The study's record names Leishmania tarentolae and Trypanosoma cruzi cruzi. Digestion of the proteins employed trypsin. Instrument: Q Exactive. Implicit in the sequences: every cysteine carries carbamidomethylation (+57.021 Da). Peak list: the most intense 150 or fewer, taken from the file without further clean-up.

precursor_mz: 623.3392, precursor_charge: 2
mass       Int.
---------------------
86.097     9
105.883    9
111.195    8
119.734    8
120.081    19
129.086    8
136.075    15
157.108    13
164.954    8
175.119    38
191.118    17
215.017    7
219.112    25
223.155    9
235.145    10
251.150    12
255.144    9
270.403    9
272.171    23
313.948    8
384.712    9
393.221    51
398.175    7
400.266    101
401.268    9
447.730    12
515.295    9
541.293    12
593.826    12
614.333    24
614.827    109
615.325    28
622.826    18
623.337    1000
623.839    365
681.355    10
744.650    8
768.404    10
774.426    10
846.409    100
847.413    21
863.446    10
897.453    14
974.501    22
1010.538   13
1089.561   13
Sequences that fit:
- FALENRDKPR - 0.99
Theoretical neutral mass: 1244.6626 Da | Mass error: +1.0 ppm | Neutral mass: 1244.664 Da | Order not fixed by the main ion series: F1-A2, L3-E4, N5-R6
Assignments: 623.337 [prec^2+]; 623.839 [prec^2+ isotope]; 614.827 [prec-NH3^2+]; 400.266 [y3]; 846.409 [b7]; 393.221 [y6^2+]; 175.119 [y1]; 615.325 [prec-NH3^2+ isotope]; 219.112 [b2]; 614.333 [prec-H2O^2+]; 272.171 [y2]; 974.501 [b8]; 847.413 [b7 isotope]; 120.081 [Imm-F]; 191.118 [a2]; 897.453 [y7-NH3]; 157.108 [y1-H2O]; 1010.538 [y8-NH3]; 541.293 [y9-NH3^2+]; 768.404 [y6-NH3]; 86.097 [Imm-L/I]; 255.144 [y2-NH3]; 515.295 [y4]; 401.268 [y3 isotope]; 384.712 [y6-NH3^2+]